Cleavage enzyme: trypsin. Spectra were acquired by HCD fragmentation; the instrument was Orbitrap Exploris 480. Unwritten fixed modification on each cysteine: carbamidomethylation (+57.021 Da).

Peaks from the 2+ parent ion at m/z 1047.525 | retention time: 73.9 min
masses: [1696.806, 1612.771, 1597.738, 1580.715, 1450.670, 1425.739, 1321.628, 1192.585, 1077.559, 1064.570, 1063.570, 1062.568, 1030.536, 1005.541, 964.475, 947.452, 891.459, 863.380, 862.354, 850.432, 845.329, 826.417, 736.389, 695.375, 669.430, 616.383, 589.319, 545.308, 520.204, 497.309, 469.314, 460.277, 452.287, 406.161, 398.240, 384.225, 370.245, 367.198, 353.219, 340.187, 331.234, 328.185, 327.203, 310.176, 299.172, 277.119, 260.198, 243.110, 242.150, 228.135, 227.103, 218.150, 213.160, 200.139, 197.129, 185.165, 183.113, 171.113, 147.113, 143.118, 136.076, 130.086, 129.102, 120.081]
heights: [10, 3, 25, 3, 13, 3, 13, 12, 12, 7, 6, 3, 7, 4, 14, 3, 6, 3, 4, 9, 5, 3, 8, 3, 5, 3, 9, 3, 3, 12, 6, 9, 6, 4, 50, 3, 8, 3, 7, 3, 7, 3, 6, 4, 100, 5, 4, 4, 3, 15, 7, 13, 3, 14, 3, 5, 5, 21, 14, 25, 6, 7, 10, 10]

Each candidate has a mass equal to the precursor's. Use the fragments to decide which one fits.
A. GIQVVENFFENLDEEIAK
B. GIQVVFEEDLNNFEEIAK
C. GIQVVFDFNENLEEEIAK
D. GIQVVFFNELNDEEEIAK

B fits best. Totals of matched b and y ions: 11 for A, 18 for B, 12 for C and 12 for D.

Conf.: secure, 99%
Annotated peaks: 120.081 immonium F, 129.102 y1-H2O, 130.086 y1-NH3, 143.118 a2, 147.113 y1, 171.113 b2, 200.139 y2-H2O, 218.150 y2, 228.135 int QV, 242.150 int IQ, 277.119 int FE, 299.172 b3, 327.203 int QVV, 331.234 y3, 370.245 a4, 398.240 b4, 406.161 int FEE, 460.277 y4, 469.314 a5, 497.309 b5, 520.204 int NFEE, 589.319 y5, 736.389 y6, 850.432 y7, 947.452 y8-NH3, 964.475 y8, 1077.559 y9, 1192.585 y10, 1321.628 y11, 1450.670 y12, 1580.715 y13-NH3, 1597.738 y13, 1696.806 y14